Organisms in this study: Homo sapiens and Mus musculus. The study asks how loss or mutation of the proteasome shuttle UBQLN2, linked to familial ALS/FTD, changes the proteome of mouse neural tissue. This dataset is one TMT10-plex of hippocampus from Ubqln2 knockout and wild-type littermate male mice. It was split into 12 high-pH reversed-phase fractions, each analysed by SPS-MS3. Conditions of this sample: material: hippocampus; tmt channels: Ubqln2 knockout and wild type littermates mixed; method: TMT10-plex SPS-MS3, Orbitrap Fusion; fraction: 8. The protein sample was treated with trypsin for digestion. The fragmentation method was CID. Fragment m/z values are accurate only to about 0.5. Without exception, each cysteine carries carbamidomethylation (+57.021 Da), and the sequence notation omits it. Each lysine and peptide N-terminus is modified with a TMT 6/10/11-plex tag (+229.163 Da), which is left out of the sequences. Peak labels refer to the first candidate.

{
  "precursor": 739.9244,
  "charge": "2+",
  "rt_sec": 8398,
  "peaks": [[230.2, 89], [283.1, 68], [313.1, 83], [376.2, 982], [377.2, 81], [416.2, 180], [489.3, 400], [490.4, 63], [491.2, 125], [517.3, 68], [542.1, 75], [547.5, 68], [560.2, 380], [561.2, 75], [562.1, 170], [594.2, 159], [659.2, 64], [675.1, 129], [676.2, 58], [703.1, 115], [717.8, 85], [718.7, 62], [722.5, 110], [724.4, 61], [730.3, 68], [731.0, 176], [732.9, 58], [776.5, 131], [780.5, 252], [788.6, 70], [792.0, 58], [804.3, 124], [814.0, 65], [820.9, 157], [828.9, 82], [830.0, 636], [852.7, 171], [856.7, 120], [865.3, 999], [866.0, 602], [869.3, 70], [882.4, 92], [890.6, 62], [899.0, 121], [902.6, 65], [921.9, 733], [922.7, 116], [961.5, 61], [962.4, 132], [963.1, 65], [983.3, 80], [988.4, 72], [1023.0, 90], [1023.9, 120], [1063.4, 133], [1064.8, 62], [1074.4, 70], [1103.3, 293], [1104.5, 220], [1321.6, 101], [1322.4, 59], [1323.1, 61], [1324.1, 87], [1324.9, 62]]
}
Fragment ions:
ion	m/z
y1	376.2
y2	491.2
y3	562.1
y5	776.5
y6	962.4
y7	1063.4
b1	416.2
b2	517.3
b3	703.1
b4	804.3
b6	988.4
b7	1103.3
a2	489.3
a3 or y4	675.1
prec-H2O²⁺	731.0
y1 M+1	377.2
b7 M+1	1104.5
Sequence: WTWTIADK
Confidence in the match: high, 99%
PTMs: only the fixed ones | Elemental formula: C65[13C]8H109N13[15N]2O17 | Calculated mass: 1477.8335 Da | Precursor mass error: +0.5 ppm | Matched intensity: 33% | Protein: Very long chain fatty acid elongase 4 (Elovl4, Q9EQC4) | Residues: 28-35 | Protein's organism: Mus musculus | Residues the ladder does not order: none